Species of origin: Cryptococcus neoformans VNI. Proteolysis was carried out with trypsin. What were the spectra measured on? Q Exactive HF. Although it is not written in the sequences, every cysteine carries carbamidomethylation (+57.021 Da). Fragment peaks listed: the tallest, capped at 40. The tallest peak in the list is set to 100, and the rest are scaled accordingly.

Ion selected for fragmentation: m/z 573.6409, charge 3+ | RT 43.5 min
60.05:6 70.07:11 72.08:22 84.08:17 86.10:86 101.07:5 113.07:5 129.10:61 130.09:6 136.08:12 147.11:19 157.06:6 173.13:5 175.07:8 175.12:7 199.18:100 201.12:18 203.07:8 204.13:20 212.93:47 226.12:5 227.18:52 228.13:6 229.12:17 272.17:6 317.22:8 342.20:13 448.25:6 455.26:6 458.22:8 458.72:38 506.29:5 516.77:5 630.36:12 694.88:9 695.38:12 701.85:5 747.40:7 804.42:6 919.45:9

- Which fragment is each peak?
  y1 +K (147.11); y2 +G (204.13); y3 +L (317.22); y11^2 (630.36); y12^2 +E (694.88); y13^3 +K (506.29); b2 +SD (203.07); b12^2 (701.85); y1-H2O (129.10); y1-NH3 (130.09); a1 (60.05); a2 (175.07); imm(P) (70.07); imm(V) (72.08); imm(K-NH3) (84.08); imm(L/I) (86.10); imm(Q) (101.07); imm(Y) (136.08); y12^2 13C (695.38)

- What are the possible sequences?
  SDKEGRPVYIEQLGK, probability 99%